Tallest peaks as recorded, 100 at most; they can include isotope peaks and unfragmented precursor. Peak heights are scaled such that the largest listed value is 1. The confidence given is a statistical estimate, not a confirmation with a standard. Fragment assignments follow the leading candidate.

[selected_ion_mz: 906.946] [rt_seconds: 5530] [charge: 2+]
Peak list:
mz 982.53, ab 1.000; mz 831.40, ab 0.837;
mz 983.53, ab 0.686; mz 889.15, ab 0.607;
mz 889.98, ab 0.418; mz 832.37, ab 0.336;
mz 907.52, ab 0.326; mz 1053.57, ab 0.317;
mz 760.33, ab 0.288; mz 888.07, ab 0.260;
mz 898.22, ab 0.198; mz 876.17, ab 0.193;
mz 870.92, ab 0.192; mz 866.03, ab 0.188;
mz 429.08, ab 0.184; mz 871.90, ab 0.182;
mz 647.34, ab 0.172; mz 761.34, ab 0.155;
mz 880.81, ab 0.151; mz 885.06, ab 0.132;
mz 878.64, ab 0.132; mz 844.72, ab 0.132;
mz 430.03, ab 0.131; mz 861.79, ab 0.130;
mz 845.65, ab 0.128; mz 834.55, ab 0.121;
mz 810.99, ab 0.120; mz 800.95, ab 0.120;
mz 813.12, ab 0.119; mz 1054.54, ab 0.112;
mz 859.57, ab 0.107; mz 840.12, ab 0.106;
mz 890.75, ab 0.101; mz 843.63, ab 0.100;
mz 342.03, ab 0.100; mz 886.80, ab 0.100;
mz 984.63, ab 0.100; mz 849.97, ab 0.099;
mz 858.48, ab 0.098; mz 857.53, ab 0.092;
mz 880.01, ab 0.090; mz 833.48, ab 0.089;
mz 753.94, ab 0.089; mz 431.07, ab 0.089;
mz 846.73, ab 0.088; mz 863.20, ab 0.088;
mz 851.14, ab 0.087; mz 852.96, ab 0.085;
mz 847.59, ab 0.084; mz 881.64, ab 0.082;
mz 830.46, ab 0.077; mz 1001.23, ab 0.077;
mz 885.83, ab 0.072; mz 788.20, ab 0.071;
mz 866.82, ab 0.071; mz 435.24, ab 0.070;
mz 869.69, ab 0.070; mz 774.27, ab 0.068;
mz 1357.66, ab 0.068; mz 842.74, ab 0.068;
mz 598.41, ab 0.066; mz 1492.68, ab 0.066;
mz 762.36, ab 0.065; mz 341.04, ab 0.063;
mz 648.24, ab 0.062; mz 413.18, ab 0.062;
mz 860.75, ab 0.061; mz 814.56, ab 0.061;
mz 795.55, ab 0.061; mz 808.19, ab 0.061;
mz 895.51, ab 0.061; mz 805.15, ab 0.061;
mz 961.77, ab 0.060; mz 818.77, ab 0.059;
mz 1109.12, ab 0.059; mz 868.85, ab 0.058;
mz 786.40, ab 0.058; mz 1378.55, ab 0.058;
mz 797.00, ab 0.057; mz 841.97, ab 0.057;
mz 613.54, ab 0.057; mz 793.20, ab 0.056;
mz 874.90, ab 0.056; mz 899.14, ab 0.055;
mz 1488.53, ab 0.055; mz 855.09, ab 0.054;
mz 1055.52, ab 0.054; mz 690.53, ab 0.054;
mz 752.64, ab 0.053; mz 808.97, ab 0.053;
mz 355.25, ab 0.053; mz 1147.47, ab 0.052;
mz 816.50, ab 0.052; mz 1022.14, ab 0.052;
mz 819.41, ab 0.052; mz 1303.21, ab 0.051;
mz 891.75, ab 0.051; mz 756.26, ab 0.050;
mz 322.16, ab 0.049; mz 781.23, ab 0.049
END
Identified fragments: 322.16 is y2; 435.24 is y3; 598.41 is y4; 982.53 is y8; 1053.57 is y9; 647.34 is b6; 760.33 is b7; 831.40 is b8; 1378.55 is b13; 413.18 is b4-H2O; 898.22 is prec-H2O++; 648.24 is b6 M+1; 761.34 is b7 M+1; 832.37 is b8 M+1; 983.53 is y8 M+1; 1054.54 is y9 M+1
Call: [Gln->pyro-Glu]-QFTATDLAPESAYIFR
Match confidence: 0.99
PTMs: cyclisation to pyroglutamate on the N-terminus
Protein match: Protein sidekick-1 (SDK1, Q7Z5N4)
Position in protein: 1436-1451
Residues the ladder does not order: Q1-D6, P9-A12, F15-R16

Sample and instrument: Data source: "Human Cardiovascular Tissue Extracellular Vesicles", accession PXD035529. Conditions of this sample: organism: Homo sapiens; material: carotid artery tissue extracellular vesicles. Digestion enzyme: trypsin. Acquisition details: instrument Orbitrap Fusion Lumos, fragmentation CID. The fragment scans are low resolution (about ±0.5 m/z).